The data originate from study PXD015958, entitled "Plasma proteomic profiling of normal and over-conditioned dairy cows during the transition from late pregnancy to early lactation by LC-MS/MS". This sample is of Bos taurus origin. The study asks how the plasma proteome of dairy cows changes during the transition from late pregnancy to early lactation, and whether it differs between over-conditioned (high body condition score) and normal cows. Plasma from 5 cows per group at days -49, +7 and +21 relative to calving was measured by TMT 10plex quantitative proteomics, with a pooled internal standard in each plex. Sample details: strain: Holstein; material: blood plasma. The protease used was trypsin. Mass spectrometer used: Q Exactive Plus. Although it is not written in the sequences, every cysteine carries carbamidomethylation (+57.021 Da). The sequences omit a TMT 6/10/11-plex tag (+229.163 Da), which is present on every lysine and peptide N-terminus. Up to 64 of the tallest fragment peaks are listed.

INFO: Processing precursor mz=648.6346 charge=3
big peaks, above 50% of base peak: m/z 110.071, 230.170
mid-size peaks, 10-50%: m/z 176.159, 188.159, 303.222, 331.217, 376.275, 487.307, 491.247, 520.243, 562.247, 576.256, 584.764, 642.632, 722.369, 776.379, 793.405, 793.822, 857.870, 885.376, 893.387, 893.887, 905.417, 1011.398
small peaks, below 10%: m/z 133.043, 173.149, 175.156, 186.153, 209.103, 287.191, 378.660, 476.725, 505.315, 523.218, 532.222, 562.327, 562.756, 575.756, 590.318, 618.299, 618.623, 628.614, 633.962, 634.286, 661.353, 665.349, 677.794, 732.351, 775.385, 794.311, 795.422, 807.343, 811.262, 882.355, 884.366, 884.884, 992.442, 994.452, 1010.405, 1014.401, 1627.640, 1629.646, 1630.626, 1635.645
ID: no reliable match
Neutral mass: 1942.882 Da